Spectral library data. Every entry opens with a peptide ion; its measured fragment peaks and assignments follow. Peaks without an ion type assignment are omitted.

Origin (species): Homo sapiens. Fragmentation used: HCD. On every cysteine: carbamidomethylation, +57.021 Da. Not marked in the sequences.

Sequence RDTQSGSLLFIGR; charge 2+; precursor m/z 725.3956
120.081 30 imm F
157.109 13 y1-H2O
158.093 19 y1-NH3
175.119 61 y1
215.115 12 y2-NH3
232.141 12 y2
240.134 9 internal GSL-H2O
255.107 16 b2-NH3
258.145 29 internal GSL
272.136 26 b2
314.150 7 b6-H2O^2
328.198 12 y3-NH3
345.226 10 y3
414.204 8 b8-H2O^2
492.292 12 y4
716.392 22 parent-H2O^2
716.882 100 parent-NH3^2
732.328 9 b7
817.417 8 a8
845.412 47 b8
862.512 14 y8
930.504 14 a9
941.469 8 b9-NH3
949.546 22 y9
958.496 33 b9
1105.562 30 b10
1178.656 25 y11
1275.678 14 b12
1276.667 14 y12-NH3
1293.678 24 y12
Match probability: 99%